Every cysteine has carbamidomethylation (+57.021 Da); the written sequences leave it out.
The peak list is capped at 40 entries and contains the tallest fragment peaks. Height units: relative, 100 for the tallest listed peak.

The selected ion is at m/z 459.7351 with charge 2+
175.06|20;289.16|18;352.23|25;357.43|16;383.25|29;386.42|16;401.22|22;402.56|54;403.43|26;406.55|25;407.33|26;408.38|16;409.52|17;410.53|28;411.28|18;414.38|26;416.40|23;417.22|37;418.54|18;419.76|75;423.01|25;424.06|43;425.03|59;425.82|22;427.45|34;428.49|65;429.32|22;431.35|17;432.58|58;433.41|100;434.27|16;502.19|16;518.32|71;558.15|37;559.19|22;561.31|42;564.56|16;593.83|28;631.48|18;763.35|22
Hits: {"[Formyl]-TGTLTQNR": "65%", "TGT[Formyl]LTQNR": "15%", "T[Formyl]GTLTQNR": "10%"}
Observed mass: 917.456 Da
Assigned peaks (best match):
175.06,y1
289.16,y2
383.25,b4-H2O
401.22,b4
417.22,y3
502.19,b5
518.32,y4
631.48,y5

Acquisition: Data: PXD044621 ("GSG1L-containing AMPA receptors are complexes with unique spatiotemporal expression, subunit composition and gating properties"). The sample analysed here came from Rattus norvegicus. The sample: material: brain membranes; extract: affinity purified protein complexes, in-gel tryptic digest. Digest: trypsin. The mass spectrometer used for acquisition was LTQ Orbitrap Elite. Fragment tolerance: 0.5 m/z.